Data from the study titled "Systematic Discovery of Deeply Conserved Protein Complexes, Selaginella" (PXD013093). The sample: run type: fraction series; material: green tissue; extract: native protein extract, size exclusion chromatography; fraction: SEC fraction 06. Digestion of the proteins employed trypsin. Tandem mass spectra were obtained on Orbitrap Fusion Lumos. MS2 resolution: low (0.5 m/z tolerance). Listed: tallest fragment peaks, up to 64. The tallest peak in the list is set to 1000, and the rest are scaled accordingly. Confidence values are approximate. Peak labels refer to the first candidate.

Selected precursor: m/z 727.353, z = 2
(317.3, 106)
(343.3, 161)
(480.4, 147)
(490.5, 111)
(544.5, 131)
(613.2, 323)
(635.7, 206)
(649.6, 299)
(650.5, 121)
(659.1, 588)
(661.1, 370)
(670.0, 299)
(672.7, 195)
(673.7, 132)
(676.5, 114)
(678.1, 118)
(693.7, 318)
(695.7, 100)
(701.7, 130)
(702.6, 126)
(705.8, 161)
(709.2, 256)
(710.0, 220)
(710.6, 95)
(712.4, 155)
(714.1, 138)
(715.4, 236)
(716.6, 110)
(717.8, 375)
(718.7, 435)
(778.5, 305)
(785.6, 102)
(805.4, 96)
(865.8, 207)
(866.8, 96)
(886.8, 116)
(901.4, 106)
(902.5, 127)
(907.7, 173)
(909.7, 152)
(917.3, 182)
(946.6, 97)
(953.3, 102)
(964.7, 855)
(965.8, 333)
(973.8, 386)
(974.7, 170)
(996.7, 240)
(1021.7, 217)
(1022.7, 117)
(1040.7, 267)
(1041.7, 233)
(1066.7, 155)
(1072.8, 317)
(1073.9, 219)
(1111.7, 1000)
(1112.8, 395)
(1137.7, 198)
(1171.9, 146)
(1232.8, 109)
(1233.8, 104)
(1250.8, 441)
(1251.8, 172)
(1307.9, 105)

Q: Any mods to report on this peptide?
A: No, none to report.

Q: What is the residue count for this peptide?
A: Number of residues: 14.

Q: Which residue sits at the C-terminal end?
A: Lysine (K)

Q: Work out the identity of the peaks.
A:
317.3	y3 +LGK
649.6	y7
778.5	y8 +E
907.7	y9 +E
964.7	y10 +G
1111.7	y11 +F
613.2	y12(2+) +I
670.0	y13(2+) +N
343.3	b3 +DNI
490.5	b4 +F
676.5	b6 +GE
1066.7	b10
1137.7	b11 +A
1250.8	b12 +L
1307.9	b13 +G
946.6	y10-H2O
902.5	b9-NH3
1232.8	b12-H2O
718.7	p-H2O(2+)
650.5	y7 isotope
965.8	y10 isotope
1112.8	y11 isotope
1233.8	b12-H2O isotope
1251.8	b12 isotope

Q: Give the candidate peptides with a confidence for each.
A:
1. DNIFGEEGGFALGK | high

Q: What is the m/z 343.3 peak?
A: What appears at m/z 343.3 is b3, namely the first 3 residues (DNI), charge 1+.

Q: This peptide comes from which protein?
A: WPP domain-containing protein (SELMODRAFT_31007, D8S209), residues 326 to 339; number of other genes with the same peptide: 1.